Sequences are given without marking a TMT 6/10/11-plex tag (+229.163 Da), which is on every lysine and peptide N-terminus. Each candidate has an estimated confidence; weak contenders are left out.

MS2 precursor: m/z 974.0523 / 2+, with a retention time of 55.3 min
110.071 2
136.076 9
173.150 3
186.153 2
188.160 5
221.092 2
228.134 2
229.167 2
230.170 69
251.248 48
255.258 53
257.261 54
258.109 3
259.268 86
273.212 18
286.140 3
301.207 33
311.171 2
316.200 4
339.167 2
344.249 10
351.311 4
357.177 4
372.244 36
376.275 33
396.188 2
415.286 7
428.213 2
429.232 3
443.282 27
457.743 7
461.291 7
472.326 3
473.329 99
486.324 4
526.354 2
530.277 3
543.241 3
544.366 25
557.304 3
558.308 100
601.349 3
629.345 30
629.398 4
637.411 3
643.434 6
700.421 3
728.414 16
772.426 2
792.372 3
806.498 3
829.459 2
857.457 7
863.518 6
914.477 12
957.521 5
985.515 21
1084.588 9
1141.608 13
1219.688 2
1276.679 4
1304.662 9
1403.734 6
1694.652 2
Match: AAAN[Deamidated]AVEGAVGYVAPK [0.99]
Modifications: deamidation on N4 | Chemical formula: C82[13C]8H145N19[15N]2O26 | Precursor mass error: +1.1 ppm | Bonds covered: 15 of 15 | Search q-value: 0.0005 | Stretches of unproven order: none
Peak labels: {"y(1)": 376.28, "y(2)": 473.33, "y(3)": 544.37, "y(4)": 643.43, "y(5)": 806.50, "y(6)": 863.52, "y(10)": 1219.69, "b(1)": 301.21, "b(2)": 372.24, "b(3)": 443.28, "b(4)": 558.31, "b(5)": 629.35, "b(6)": 728.41, "b(7)": 857.46, "b(8)": 914.48, "b(9)": 985.52, "b(10)": 1084.59, "b(11)": 1141.61, "b(12)": 1304.66, "b(13)": 1403.73, "y(3)-18": 526.35, "a(1)": 273.21, "a(2)": 344.25, "a(3)": 415.29, "a(5)": 601.35, "a(6)": 700.42, "a(7)": 829.46, "a(9)": 957.52, "a(12)": 1276.68, "int. GY": 221.09, "int. GAV": 228.13, "int. AAN[Deamidated]": 258.11, "int. N[Deamidated]AV": 286.14, "int. AN[Deamidated]AV": 357.18, "imm Y": 136.08, "intact tag": 230.17}

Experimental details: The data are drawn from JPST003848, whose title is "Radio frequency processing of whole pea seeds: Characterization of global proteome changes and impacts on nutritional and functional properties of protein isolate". Species of origin: Lathyrus oleraceus subsp. oleraceus. The sample: material: seed protein isolate. Proteolysis was carried out with trypsin. Instrument used: Q Exactive.